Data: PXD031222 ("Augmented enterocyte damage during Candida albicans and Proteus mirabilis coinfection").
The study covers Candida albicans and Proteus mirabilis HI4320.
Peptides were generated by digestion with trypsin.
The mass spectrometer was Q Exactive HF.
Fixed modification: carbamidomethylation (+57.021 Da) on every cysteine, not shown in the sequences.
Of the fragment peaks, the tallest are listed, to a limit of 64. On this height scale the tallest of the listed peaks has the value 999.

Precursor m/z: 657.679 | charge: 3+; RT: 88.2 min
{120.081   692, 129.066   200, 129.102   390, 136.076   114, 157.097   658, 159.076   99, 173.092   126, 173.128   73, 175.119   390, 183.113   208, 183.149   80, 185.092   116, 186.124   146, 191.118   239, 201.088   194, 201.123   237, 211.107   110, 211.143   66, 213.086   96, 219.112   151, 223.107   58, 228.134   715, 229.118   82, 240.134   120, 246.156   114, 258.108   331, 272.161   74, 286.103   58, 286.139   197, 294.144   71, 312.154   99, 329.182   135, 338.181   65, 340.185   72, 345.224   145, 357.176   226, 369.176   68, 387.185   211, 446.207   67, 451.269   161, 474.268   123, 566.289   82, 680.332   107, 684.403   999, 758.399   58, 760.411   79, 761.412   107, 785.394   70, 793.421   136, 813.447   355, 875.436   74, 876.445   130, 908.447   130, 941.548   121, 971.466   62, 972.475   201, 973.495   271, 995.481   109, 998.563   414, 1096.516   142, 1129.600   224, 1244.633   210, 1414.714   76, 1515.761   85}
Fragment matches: [(129.066, "int. GA"), (129.102, "a2"), (157.097, "b2"), (159.076, "int. TG"), (173.092, "int. AE-28"), (173.128, "int. VT-28"), (175.119, "y1"), (183.113, "int. VT-18"), (183.149, "int. PL-28"), (186.124, "int. GK"), (201.088, "int. AE"), (201.123, "int. VT"), (211.107, "int. EV-18"), (211.143, "int. PL"), (228.134, "b3"), (229.118, "int. EV"), (246.156, "y2"), (258.108, "int. GAE"), (272.161, "int. TGL"), (286.139, "int. GLD"), (329.182, "a4"), (340.185, "int. EPL"), (345.224, "y3"), (357.176, "b4"), (387.185, "int. EVTG"), (446.207, "int. MGKE"), (474.268, "y4"), (684.403, "y6"), (758.399, "y14^2"), (813.447, "y7"), (941.548, "y8"), (998.563, "y9"), (1129.600, "y10"), (1244.633, "y11")]
Putative peptide: VGAEVTGLDMGKEPLEVAR (confident)
Theoretical neutral mass: 1970.0143 Da | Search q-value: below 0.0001 | Protein match: Ubiquinone biosynthesis O-methyltransferase (ubiG, B4EZ30) | Protein's organism: Proteus mirabilis | Observed mass: 1970.015 Da